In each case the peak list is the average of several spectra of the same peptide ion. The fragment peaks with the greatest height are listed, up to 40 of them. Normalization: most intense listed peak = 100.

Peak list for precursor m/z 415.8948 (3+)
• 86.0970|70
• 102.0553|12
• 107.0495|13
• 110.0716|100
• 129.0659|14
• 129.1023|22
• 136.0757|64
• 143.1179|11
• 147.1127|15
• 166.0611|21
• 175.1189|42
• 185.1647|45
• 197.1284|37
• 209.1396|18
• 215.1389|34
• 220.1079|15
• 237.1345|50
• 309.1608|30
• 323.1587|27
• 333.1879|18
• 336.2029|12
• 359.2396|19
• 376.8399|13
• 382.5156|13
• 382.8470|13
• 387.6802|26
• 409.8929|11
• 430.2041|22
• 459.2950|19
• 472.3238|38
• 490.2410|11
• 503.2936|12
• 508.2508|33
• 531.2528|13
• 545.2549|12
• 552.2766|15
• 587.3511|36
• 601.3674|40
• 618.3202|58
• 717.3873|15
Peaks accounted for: 175.1189 = y1 +R, 359.2396 = y3 +IA, 472.3238 = y4 +L, 601.3674 = y5 +E, 508.2508 = b4, 323.1587 = b5^2+ +H, 387.6802 = b6^2+ +E, 490.2410 = b4-H2O, 409.8929 = parent-H2O^3+, 86.0970 = imm. L/I, 102.0553 = imm. E, 110.0716 = imm. H, 136.0757 = imm. Y
Putative peptide: RSYTHELIAR (almost certain)
Modifications: none | Elemental formula: C54H88N18O16 | Monoisotopic mass: 1244.6626 Da

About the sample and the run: Taxon: Escherichia coli. The experiment used HCD for fragmentation.